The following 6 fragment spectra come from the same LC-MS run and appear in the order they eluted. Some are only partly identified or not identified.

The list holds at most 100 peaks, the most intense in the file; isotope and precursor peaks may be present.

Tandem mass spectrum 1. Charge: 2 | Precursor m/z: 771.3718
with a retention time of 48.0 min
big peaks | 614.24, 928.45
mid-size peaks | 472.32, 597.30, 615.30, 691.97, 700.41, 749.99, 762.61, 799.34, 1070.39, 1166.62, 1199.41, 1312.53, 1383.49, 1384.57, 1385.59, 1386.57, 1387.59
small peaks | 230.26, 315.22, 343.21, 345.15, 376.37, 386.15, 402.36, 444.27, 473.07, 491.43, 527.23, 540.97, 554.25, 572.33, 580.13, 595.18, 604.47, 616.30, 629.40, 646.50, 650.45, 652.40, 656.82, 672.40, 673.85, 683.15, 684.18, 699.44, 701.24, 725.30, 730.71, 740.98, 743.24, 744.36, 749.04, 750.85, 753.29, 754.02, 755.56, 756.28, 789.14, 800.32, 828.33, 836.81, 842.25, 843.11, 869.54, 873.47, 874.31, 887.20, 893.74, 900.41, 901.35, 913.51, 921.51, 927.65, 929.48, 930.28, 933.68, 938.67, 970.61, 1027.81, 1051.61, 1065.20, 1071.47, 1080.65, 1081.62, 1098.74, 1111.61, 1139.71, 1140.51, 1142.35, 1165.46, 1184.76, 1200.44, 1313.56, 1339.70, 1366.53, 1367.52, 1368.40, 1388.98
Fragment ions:
mz,ion
614.24,y4
743.24,y5 +E
1070.39,y7 +C(nem)V
1199.41,y8 +E
343.21,b1 +(tmt)-L
472.32,b2 +E
700.41,b3 +C(nem)
799.34,b4 +V
928.45,b5 +E
1367.52,b8 +PNC(nem)
386.15,y2-NH3
597.30,y4-NH3
725.30,y5-H2O
315.22,a1
444.27,a2
672.40,a3
900.41,a5
762.61,p-H2O++
615.30,y4 iso1
701.24,b3 iso1
744.36,y5 iso1
800.32,b4 iso1
929.48,b5 iso1
1071.47,y7 iso1
1200.44,y8 iso1
1368.40,b8 iso1
Potential peptides:
1. (tmt)-LEC(nem)VEPNC(nem)R, probability 99%
Theoretical neutral mass: 1540.7217 Da | Intensity explained: 53% | Observed mass: 1540.729 Da

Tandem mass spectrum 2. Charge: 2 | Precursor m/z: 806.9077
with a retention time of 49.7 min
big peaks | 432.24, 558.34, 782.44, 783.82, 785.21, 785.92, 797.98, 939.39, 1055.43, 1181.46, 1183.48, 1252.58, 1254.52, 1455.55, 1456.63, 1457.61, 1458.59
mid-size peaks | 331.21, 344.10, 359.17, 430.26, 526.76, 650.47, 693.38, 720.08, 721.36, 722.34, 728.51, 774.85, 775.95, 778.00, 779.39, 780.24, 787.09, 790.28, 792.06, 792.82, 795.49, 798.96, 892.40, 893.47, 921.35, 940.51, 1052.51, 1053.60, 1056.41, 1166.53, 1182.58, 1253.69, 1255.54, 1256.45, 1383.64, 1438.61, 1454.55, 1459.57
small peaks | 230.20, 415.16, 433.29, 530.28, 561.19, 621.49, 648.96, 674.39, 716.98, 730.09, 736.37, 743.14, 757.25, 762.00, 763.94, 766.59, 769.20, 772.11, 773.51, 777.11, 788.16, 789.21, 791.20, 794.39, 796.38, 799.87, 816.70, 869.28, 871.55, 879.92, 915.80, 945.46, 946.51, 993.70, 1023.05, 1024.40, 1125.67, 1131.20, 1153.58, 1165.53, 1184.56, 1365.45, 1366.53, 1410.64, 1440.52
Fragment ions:
mz,ion
432.24,y3 +AWR
561.19,y4 +E
674.39,y5 +L
892.40,y7 +SM
1055.43,y8 +Y
1183.48,y9 +Q
1254.52,y10 +A
359.17,b1 +(tmt)-E
430.26,b2 +A
558.34,b3 +Q
721.36,b4 +Y
939.39,b6 +SM
1052.51,b7 +L
1181.46,b8 +E
1252.58,b9 +A
1438.61,b10 +W
344.10,y2-NH3
415.16,y3-NH3
1165.53,y9-H2O
1166.53,y9-NH3
790.28,b5-H2O
921.35,b6-H2O
331.21,a1
530.28,a3
693.38,a4
1153.58,a8
1410.64,a10
797.98,p-H2O++
433.29,y3 iso1
722.34,b4 iso1
791.20,b5-H2O iso1
893.47,y7 iso1
940.51,b6 iso1
1053.60,b7 iso1
1056.41,y8 iso1
1182.58,b8 iso1
1184.56,y9 iso1
1253.69,b9 iso1
1255.54,y10 iso1
Potential peptides:
1. (tmt)-EAQYSMLEAWR, probability 99%
Theoretical neutral mass: 1611.7918 Da | Intensity explained: 51% | Observed mass: 1611.801 Da

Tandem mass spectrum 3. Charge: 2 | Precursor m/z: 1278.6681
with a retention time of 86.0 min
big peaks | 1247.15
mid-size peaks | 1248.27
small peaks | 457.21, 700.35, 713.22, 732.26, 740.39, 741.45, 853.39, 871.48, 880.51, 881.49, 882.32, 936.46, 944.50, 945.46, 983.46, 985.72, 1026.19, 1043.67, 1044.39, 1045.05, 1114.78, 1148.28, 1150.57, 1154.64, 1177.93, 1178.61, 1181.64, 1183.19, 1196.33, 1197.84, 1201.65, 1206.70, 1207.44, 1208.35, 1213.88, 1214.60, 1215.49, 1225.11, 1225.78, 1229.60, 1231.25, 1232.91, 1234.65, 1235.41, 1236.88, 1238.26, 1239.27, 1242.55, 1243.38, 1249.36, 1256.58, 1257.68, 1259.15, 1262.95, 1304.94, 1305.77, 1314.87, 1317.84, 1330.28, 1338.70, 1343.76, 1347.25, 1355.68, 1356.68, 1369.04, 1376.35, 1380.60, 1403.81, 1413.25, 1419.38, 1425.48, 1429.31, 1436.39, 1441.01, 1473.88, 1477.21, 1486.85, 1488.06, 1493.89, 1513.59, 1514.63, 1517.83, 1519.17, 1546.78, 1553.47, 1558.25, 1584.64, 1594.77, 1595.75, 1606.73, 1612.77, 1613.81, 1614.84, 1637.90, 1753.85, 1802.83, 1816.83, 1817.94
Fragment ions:
mz,ion
944.50,y8
1114.78,b9
1355.68,b11 +QL
1612.77,b14 +GTV
1225.78,b10-NH3
1595.75,b14-NH3
1214.60,a10
1356.68,b11 iso1
Potential peptides:
1. (tmt)-QVGPEMGGEQLGTVPM(ox)PILMAR, probability 35%
2. (tmt)-QVGPEMGGEQLGTVPMPILM(ox)AR, probability 25%
Too few site-determining ions to place the modification firmly.
Observed mass: 2555.322 Da

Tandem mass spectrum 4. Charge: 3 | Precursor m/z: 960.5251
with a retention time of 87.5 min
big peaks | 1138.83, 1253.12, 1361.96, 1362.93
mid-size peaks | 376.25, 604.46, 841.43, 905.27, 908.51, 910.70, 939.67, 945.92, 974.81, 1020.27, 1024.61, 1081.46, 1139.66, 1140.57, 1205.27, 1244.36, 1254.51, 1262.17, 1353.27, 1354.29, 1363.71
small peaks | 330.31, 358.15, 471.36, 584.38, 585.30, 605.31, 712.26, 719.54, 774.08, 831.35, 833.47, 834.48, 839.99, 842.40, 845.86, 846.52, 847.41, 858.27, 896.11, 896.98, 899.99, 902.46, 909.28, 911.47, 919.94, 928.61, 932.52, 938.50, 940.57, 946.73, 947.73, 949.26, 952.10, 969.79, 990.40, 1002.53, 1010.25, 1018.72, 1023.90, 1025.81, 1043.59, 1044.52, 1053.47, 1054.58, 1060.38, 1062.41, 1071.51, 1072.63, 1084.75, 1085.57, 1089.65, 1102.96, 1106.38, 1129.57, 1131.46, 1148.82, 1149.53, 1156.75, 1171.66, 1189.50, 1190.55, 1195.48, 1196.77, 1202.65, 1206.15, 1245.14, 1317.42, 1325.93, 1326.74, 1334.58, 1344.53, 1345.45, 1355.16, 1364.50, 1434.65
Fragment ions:
mz,ion
376.25,y1 +K(tmt)
604.46,y3 +LD
833.47,y5 +ND
932.52,y6 +V
1189.50,y8 +EQ
774.08,y9++ +K(tmt)
905.27,y11++ +MM
1020.27,y13++ +TE
1084.75,y14++ +E
1205.27,y16++ +LQ
358.15,b1 +(tmt)-Q
471.36,b2 +L
584.38,b3 +L
841.43,b5 +QE
1071.51,b7 +TE
1202.65,b8 +M
910.70,b11++ +MK(tmt)E
974.81,b12++ +Q
1081.46,b14++ +VN
1138.83,b15++ +D
1195.48,b16++ +L
1253.12,b17++ +D
1054.58,b7-NH3
330.31,a1
605.31,y3 iso1
842.40,b5 iso1
1190.55,y8 iso1
Potential peptides:
1. (tmt)-QLLQETEMMK(tmt)EQVNDLDK(tmt), probability 99%
Theoretical neutral mass: 2878.5389 Da | Intensity explained: 42% | Observed mass: 2878.553 Da

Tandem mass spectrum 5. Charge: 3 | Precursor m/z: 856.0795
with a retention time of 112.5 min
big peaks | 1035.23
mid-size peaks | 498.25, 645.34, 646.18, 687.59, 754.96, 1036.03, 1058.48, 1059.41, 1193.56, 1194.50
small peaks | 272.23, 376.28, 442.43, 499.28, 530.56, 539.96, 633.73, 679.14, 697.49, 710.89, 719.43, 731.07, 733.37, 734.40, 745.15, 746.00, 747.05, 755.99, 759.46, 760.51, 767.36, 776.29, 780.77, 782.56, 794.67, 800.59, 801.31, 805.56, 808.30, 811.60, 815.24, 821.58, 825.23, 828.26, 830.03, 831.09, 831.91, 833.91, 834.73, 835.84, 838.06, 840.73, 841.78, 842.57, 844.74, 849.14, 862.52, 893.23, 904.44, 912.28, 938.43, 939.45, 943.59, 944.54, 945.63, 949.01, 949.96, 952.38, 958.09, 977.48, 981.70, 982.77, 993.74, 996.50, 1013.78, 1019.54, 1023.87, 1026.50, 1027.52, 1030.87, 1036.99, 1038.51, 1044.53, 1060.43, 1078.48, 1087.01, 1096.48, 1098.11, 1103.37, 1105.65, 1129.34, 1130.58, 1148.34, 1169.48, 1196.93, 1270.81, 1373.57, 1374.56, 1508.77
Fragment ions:
mz,ion
272.23,y2 +PR
498.25,y4 +PE
645.34,y5 +F
759.46,y6 +N
1058.48,y8 +C(nem)A
1373.57,y11 +PFA
687.59,y11++
733.37,b4
862.52,b5 +E
977.48,b6 +D
1078.48,b7 +T
1193.56,b8 +D
1508.77,b11 +PFA
754.96,b11++
904.44,b13++ +C(nem)A
1035.23,b15++ +NF
499.28,y4 iso1
734.40,b4 iso1
760.51,y6 iso1
1194.50,b8 iso1
Potential peptides:
1. (tmt)-VQYLEDTDPFAC(nem)ANFPEPR, probability 99%
Theoretical neutral mass: 2565.2049 Da | Intensity explained: 44% | Observed mass: 2565.217 Da

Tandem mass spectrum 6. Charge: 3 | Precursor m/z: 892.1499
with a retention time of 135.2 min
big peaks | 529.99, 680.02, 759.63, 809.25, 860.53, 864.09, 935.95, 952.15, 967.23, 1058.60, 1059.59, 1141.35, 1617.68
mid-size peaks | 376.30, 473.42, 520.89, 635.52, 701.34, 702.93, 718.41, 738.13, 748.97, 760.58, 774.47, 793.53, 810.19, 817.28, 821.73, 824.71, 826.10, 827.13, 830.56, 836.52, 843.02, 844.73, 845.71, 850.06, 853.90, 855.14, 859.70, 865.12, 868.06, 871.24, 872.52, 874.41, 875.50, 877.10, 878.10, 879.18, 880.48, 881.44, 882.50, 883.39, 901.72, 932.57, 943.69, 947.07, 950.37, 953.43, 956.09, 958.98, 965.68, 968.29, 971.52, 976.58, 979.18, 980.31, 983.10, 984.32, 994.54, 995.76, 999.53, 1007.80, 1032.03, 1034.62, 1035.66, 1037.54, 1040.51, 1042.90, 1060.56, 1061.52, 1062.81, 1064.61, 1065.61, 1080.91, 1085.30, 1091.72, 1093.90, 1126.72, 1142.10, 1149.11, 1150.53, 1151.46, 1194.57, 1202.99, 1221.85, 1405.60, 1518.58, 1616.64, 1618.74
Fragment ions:
mz,ion
376.30,y1 +K(tmt)
718.41,y4 +QTL
1058.60,y8
529.99,y8++
864.09,y12++
759.63,b9++
1616.64,b10 +V
809.25,b10++
979.18,b14++
1042.90,b15++ +Q
1141.35,b17-H2O++
1059.59,y8 iso1
Potential peptides:
1. (tmt)-VLVEDYC(nem)C(nem)LVPGSVQTLK(tmt), probability 90%
Theoretical neutral mass: 2673.4163 Da | Intensity explained: 26% | Observed mass: 2673.428 Da

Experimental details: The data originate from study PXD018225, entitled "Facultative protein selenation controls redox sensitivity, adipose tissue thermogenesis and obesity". The biological source of the sample is Mus musculus. The protease used was trypsin. Acquisition details: instrument LTQ Orbitrap Velos, fragmentation CID. Low-resolution MS/MS; allow 0.5 m/z on fragment masses.